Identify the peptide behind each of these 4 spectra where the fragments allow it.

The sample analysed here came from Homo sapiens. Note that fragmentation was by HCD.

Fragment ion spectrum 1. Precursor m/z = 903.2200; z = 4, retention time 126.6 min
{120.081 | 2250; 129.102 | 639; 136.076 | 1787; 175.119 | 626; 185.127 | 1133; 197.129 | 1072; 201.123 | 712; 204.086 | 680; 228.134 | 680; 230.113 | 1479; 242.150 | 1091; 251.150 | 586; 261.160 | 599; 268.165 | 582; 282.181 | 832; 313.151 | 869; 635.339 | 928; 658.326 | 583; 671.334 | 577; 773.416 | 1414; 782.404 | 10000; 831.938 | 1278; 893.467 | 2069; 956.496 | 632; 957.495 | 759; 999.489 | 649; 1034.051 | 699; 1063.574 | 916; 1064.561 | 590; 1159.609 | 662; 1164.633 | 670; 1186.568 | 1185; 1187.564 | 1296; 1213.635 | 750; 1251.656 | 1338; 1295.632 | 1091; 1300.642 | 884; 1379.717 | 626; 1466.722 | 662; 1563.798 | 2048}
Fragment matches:
- 175.119: y1
- 893.467: y7
- 1063.574: y9
- 1164.633: y10
- 1251.656: y11
- 1379.717: y13
- 1563.798: y15
- 782.404: y15^2+
- 831.938: y16^2+
- 313.151: b3
- 1186.568: b11-NH3
- 185.127: int AL
- 197.129: int VP
- 201.123: int TV
- 242.150: int AAV
- 261.160: int LF
- 268.165: int AVP
- 120.081: Imm-F
- 136.076: Imm-Y
- 1187.564: b11-NH3 13C
Proposed sequence: NPTVEVDLYTAKGLFRAAVPSGASTGIYEALELR isolated at M+1
Probability correct: 0.70
Other contenders: N[Deamidated]PTVEVDLYTAKGLFRAAVPSGASTGIYEALELR 0.20

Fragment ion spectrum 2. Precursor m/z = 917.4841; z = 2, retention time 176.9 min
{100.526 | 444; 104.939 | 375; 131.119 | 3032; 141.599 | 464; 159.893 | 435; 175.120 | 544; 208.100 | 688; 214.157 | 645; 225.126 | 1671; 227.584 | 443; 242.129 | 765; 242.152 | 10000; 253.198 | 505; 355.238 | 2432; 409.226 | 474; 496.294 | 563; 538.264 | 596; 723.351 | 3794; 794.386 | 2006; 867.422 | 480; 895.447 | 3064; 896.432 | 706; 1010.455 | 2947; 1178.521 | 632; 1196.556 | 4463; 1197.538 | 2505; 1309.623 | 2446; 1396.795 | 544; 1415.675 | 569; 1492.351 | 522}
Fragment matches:
- 175.120: y1
- 409.226: y3
- 538.264: y4
- 723.351: y6
- 794.386: y7
- 895.447: y8
- 1010.455: y9
- 1196.556: y10
- 1309.623: y11
- 1178.521: y10-H2O
- 355.238: int LQI
Proposed sequence: [Acetyl]-IKLQIWDTAGQESFR
Probability correct: 0.99
Other contenders: none in contention

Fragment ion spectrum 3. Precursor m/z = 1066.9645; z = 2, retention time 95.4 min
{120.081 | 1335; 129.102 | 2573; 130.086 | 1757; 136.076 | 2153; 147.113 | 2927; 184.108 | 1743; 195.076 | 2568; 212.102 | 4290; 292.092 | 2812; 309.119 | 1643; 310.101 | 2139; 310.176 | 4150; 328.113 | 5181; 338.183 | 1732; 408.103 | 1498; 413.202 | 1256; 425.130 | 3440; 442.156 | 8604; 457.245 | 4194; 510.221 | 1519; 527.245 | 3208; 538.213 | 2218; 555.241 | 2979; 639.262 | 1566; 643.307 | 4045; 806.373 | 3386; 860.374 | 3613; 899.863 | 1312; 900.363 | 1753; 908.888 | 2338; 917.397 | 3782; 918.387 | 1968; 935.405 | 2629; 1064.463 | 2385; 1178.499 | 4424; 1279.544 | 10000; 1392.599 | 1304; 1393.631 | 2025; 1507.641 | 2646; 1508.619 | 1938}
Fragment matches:
- 147.113: y1
- 310.176: y2
- 457.245: y3
- 643.307: y5
- 806.373: y6
- 935.405: y7
- 1064.463: y8
- 1178.499: y9
- 1279.544: y10
- 1507.641: y12
- 860.374: y14^2+
- 917.397: y15^2+
- 129.102: y1-H2O
- 130.086: y1-NH3
- 918.387: y7-NH3
- 908.888: y15-NH3^2+
- 184.108: int NP-CO
- 212.102: int NP
- 328.113: int PDD
- 442.156: int NPDD
- 120.081: Imm-F
- 136.076: Imm-Y
Proposed sequence: [Acetyl]-TRNPDDITNEEYGEFYK
Probability correct: 0.90
Other contenders: none in contention

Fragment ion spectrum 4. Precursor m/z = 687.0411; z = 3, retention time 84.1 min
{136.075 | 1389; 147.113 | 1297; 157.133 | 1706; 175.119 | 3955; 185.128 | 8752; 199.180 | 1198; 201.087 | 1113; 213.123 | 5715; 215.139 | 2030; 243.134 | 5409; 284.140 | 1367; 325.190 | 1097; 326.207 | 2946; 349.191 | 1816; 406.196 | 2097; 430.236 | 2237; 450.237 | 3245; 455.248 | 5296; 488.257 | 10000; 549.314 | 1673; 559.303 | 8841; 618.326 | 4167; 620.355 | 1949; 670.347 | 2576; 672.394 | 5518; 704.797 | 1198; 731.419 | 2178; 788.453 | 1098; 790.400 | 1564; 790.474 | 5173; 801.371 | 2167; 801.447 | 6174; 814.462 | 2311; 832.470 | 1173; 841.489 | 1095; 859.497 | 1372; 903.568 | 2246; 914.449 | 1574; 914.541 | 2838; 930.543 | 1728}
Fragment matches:
- 175.119: y1
- 488.257: y5
- 213.123: b2
- 326.207: b3
- 455.248: b4
- 185.128: a2
- 201.087: int AE
- 215.139: int LT
- 243.134: int LE
- 406.196: int LEY
- 136.075: Imm-Y
Proposed sequence: [Acetyl]-AVLEYLTAEILELAGNAAR
Probability correct: 0.90
Other contenders: none in contention